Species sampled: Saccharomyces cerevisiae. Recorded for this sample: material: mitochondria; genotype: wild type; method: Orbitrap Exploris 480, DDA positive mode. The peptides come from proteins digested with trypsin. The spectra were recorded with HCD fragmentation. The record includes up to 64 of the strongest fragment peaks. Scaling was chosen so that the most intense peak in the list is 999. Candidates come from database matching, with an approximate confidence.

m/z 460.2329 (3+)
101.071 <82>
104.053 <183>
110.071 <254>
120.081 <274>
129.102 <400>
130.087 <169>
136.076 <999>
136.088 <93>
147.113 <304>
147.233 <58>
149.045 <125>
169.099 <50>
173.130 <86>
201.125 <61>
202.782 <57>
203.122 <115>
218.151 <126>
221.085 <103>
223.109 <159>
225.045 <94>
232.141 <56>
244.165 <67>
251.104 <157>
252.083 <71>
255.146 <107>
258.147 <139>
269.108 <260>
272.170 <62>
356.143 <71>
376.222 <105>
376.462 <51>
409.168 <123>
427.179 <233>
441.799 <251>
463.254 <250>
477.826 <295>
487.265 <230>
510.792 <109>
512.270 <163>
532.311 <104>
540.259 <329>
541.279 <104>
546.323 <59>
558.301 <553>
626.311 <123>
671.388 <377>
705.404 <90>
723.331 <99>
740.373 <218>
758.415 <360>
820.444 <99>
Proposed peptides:
1. MHSAIVNYSTQK, 99%
PTMs: none | Chemical formula: C59H95N17O19S | Calculated mass: 1377.6711 Da | Precursor error: +4.2 ppm | Matched intensity: 53% | Protein match: Carnitine O-acetyltransferase, mitochondrial (CAT2, P32796) | Species: Saccharomyces cerevisiae | Order not fixed by the main ion series: M1-H2, T10-Q11
Ion assignments: {"imm Q": 101.071, "imm M": 104.053, "imm H": 110.071, "y1-H2O": 129.102, "y1-NH3": 130.087, "imm Y": 136.076, "y1": 147.113, "int YS-CO": 223.109, "int YS": 251.104, "y2-NH3": 258.147, "b2": 269.108, "b3": 356.143, "y3": 376.222, "b4-H2O": 409.168, "b4": 427.179, "y4": 463.254, "y9++": 512.270, "b5": 540.259, "y5": 626.311, "y6-NH3": 723.331, "y6": 740.373}